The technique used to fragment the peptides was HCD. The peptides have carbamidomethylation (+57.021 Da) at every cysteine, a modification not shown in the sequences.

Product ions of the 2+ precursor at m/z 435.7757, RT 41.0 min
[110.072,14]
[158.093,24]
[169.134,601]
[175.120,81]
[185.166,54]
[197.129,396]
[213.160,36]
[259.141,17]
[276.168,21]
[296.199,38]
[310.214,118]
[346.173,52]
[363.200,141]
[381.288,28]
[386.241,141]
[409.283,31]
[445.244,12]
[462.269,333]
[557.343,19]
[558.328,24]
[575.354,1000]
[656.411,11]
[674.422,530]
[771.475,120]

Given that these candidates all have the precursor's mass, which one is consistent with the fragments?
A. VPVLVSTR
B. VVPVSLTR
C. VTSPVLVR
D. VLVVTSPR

The answer is A.

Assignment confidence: 99%
Annotation: [(575.354, "y5+"), (169.134, "a2+"), (674.422, "y6+"), (197.129, "b2+"), (462.269, "y4+"), (363.200, "y3+"), (386.241, "y7++"), (771.475, "y7+"), (310.214, "int PVL"), (175.120, "y1+"), (185.166, "int VL-CO"), (346.173, "y3-NH3+"), (296.199, "b3+"), (213.160, "int VL"), (409.283, "b4+"), (381.288, "a4+"), (158.093, "y1-NH3+"), (558.328, "y5-NH3+"), (276.168, "y2+"), (557.343, "y5-H2O+"), (259.141, "y2-NH3+"), (445.244, "y4-NH3+"), (656.411, "y6-H2O+")]